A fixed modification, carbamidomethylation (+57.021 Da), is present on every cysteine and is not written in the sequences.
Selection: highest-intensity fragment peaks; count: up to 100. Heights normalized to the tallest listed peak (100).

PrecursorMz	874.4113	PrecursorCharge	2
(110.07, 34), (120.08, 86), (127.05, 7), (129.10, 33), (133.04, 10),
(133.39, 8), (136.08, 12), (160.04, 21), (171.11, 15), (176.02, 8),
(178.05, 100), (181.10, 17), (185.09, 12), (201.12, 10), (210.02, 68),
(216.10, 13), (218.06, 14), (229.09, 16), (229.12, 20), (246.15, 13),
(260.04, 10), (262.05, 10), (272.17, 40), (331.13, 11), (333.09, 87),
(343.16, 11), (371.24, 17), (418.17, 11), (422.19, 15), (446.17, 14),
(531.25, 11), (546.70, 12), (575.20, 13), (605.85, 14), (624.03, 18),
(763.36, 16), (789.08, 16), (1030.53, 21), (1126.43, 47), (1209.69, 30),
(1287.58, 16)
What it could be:
* CGDLEEELKNVTNNL (confidence 90%)
PTMs: only the fixed ones | Precursor mass error: -0.8 ppm | Matched intensity: 22% | Residues the ladder does not order: C1-G2, E6-V11, T12-N13, N14-L15
Ion assignments: 246.15 y2, 218.06 b2, 333.09 b3, 446.17 b4, 575.20 b5, 1287.58 b11, 229.12 y2-NH3, 343.16 y3-NH3, 133.04 a1, 418.17 a4

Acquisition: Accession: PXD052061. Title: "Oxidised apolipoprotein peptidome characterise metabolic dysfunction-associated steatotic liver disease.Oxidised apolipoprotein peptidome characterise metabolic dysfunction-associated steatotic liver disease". Organism: Homo sapiens. Sample conditions: material: serum. Note that the peptides were measured with no protease digestion. What were the spectra measured on? Q Exactive.